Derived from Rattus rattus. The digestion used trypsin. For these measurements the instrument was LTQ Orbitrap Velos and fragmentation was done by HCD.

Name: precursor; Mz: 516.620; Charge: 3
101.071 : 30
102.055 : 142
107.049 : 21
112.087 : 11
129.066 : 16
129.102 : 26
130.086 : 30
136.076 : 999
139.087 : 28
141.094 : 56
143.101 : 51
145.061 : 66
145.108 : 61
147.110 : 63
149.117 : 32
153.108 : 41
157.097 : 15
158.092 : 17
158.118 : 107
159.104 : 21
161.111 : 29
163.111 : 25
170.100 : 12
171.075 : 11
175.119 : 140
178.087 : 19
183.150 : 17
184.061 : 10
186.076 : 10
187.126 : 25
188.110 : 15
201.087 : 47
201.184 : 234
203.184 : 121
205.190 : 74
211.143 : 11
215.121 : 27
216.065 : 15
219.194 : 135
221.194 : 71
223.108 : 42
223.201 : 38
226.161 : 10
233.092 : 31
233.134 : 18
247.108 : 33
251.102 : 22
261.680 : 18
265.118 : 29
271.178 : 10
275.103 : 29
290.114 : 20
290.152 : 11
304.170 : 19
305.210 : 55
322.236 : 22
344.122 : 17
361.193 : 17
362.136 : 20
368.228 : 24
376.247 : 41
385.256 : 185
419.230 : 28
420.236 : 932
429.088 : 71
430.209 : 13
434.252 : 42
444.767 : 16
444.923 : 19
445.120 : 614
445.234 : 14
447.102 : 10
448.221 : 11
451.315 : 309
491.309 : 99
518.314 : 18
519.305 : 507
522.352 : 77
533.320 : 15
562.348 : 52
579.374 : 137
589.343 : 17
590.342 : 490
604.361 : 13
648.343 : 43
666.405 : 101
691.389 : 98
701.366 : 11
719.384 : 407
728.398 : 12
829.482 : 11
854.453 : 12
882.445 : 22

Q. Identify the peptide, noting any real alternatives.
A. (itraq8)-DVAEYSGAK(itraq8) (confidence 99%)

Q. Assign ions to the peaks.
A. y(1) 451.315, y(1)^2+ 226.161, y(2) 522.352, y(2)^2+ 261.680, y(3) 579.374, y(4) 666.405, b(1) 420.236, b(2) 519.305, b(3) 590.342, b(4) 719.384, b(5) 882.445, b(4)-H2O 701.366, a(2) 491.309, a(3) 562.348, a(4) 691.389, a(5) 854.453, int. GA-CO 101.071, int. GA 129.066, int. SG 145.061, int. AE 201.087, int. YS-CO 223.108, int. YS-H2O 233.092, int. YS 251.102, Imm-E 102.055, Imm-Y 136.076, tag ion 305.210